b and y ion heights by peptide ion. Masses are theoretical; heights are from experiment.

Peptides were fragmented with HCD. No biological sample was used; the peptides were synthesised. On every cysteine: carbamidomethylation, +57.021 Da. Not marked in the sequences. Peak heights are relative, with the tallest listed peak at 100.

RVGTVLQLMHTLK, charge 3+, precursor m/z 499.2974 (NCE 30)
147.113 : 11 <y1>
249.655 : 2 <y4++>
257.161 : 1 <b5++>
260.197 : 3 <y2>
313.703 : 8 <b6++>
315.176 : 4 <y5++>
361.245 : 8 <y3>
371.718 : 5 <y6++>
377.732 : 4 <b7++>
414.246 : 24 <b4>
434.274 : 2 <b8++>
435.747 : 3 <y7++>
492.289 : 5 <y8++>
498.303 : 17 <y4>
513.314 : 100 <b5>
568.324 : 5 <b10++>
618.848 : 8 <b11++>
626.398 : 39 <b6>
629.344 : 29 <y5>
675.390 : 2 <b12++>
742.428 : 35 <y6>
754.457 : 25 <b7>
867.541 : 6 <b8>
870.487 : 20 <y7>
983.571 : 4 <y8>
998.582 : 4 <b9>

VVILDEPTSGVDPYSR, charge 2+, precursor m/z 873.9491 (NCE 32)
175.119 : 8 <y1>
199.144 : 58 <b2>
262.151 : 2 <y2>
312.228 : 37 <b3>
425.214 : 2 <y3>
425.312 : 4 <b4>
522.267 : 100 <y4>
539.762 : 11 <y10++>
540.339 : 4 <b5>
637.294 : 12 <y5>
669.382 : 4 <b6>
736.362 : 3 <y6>
774.881 : 2 <y14++>
793.384 : 12 <y7>
880.416 : 11 <y8>
981.464 : 7 <y9>
1078.516 : 92 <y10>
1207.559 : 24 <y11>
1322.586 : 34 <y12>
1435.670 : 20 <y13>
1548.754 : 7 <y14>

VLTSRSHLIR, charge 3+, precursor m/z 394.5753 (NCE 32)
175.119 : 36 <y1>
213.160 : 5 <b2>
288.203 : 5 <y2>
313.193 : 2 <y5++>
391.243 : 2 <y6++>
401.287 : 4 <y3>
434.759 : 9 <y7++>
485.283 : 100 <y8++>
538.346 : 3 <y4>
541.825 : 58 <y9++>
625.378 : 9 <y5>

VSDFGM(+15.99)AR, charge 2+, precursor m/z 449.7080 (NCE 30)
175.119 : 8 <y1>
187.108 : 35 <b2>
246.156 : 5 <y2>
299.144 : 8 <y5++>
302.135 : 11 <b3>
393.191 : 4 <y3>
450.213 : 52 <y4>
597.281 : 64 <y5>
712.308 : 79 <y6>
799.340 : 100 <y7>

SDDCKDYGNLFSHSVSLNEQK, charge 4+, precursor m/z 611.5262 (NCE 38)
147.113 : 59 <y1>
203.066 : 100 <b2>
275.171 : 39 <y2>
318.093 : 22 <b3>
404.214 : 19 <y3>
478.124 : 12 <b4>
518.257 : 53 <y4>
521.270 : 34 <y9++>
564.786 : 14 <y10++>
606.219 : 7 <b5>
631.341 : 25 <y5>
638.320 : 29 <y11++>
694.862 : 5 <y12++>
718.373 : 68 <y6>
721.246 : 46 <b6>
780.394 : 14 <y14++>
817.441 : 36 <y7>
884.309 : 5 <b7>
904.473 : 69 <y8>
941.331 : 8 <b8>
983.487 : 5 <y17++>
1041.532 : 19 <y9>
1055.373 : 10 <b9>
1128.564 : 19 <y10>
1275.633 : 8 <y11>

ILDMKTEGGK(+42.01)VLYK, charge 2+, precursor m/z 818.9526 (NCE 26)
147.113 : 41 <y1>
227.175 : 8 <b2>
310.176 : 32 <y2>
342.202 : 53 <b3>
423.260 : 25 <y3>
522.329 : 4 <y4>
558.292 : 6 <b10++>
582.835 : 21 <y10++>
601.338 : 14 <b5>
607.826 : 6 <b11++>
648.355 : 56 <y11++>
702.385 : 31 <b6>
705.869 : 56 <y12++>
762.411 : 31 <y13++>
806.477 : 35 <y7>
831.428 : 7 <b7>
935.520 : 32 <y8>
1036.567 : 100 <y9>
1115.577 : 13 <b10>
1164.662 : 24 <y10>
1214.645 : 16 <b11>
1295.703 : 7 <y11>
1327.729 : 13 <b12>
1410.730 : 22 <y12>
1490.792 : 5 <b13>

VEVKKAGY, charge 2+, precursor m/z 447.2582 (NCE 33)
182.081 : 21 <y1>
229.118 : 87 <b2>
239.103 : 12 <y2>
283.668 : 1 <y5++>
310.140 : 3 <y3>
328.187 : 3 <b3>
333.203 : 29 <y6++>
397.724 : 21 <y7++>
438.235 : 71 <y4>
566.330 : 75 <y5>
584.377 : 4 <b5>
655.414 : 5 <b6>
665.398 : 100 <y6>
712.435 : 3 <b7>
794.441 : 38 <y7>

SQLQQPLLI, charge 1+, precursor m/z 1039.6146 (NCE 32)
216.098 : 100 <b2>
245.186 : 17 <y2>
329.182 : 50 <b3>
455.323 : 35 <y4>
457.241 : 23 <b4>
583.381 : 6 <y5>
585.299 : 20 <b5>
795.436 : 5 <b7>
908.520 : 4 <b8>

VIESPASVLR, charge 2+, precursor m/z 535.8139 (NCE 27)
175.119 : 2 <y1>
213.160 : 40 <b2>
288.203 : 2 <y2>
321.700 : 10 <y6++>
342.202 : 9 <b3>
365.216 : 3 <y7++>
387.271 : 1 <y3>
429.234 : 5 <b4>
474.303 : 3 <y4>
486.280 : 3 <y9++>
545.341 : 2 <y5>
642.393 : 38 <y6>
729.425 : 37 <y7>
858.468 : 100 <y8>
971.552 : 4 <y9>